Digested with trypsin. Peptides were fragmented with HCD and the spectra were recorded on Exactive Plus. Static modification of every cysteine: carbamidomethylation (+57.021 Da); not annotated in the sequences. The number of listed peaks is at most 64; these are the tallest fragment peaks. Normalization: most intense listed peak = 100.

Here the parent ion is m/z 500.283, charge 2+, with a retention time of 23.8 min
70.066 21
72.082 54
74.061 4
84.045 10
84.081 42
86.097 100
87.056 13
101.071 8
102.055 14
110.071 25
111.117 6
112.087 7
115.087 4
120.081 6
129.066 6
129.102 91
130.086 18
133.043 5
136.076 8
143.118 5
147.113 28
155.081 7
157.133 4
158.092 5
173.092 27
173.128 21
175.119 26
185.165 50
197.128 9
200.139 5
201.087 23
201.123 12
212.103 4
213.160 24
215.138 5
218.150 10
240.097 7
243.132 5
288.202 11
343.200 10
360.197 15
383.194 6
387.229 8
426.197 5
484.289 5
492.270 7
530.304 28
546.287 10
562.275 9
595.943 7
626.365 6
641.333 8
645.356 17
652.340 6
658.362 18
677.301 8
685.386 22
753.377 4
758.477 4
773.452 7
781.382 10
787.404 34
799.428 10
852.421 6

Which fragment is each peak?
86.097 -> immonium L/I, 72.082 -> immonium V, 185.165 -> a2, 787.404 -> y7, 530.304 -> y5, 175.119 -> y1, 213.160 -> b2, 658.362 -> y6, 360.197 -> y3, 102.055 -> immonium E, 87.056 -> immonium N, 84.045 -> immonium E-H2O, 641.333 -> y6-NH3, 101.071 -> immonium Q, 112.087 -> immonium R-NH3, 158.092 -> y1-NH3

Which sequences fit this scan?
VLEQGIANR
Assignment confidence: 99%

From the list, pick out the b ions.
b2.